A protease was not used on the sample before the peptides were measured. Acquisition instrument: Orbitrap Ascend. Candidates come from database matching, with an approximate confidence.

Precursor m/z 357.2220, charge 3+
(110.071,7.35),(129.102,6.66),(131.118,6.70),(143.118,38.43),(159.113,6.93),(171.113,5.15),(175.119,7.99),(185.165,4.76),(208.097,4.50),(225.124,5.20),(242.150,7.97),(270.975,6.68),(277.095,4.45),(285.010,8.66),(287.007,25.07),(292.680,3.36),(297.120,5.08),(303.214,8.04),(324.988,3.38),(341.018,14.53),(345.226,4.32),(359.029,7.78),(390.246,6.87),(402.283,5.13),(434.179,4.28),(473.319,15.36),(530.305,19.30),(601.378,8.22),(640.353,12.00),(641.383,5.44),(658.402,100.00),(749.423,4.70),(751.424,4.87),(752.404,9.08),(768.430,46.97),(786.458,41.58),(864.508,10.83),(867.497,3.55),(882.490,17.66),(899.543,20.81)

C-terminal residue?
Lysine, written K.

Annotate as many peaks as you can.
303.21 y2 +RK | 402.28 y3 +V | 473.32 y4 +A | 601.38 y5 +Q | 658.40 y6 +G | 786.46 y7 +Q | 899.54 y8 +I | 171.11 b2 +AV | 129.10 y1-H2O | 292.68 y5-NH3++ | 143.12 a2 | 242.15 internal IQ

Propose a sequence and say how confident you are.
AVIQGQAVRK - 99%

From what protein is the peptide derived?
Mitotic interactor and substrate of PLK1 (MISP, Q8IVT2), residues 145 to 154.

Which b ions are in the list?
b2.

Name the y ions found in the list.
y2, y3, y4, y5, y6, y7 and y8.

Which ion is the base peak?
m/z 658.402 is due to y6, that is, the last 6 residues (GQAVRK), charge 1+.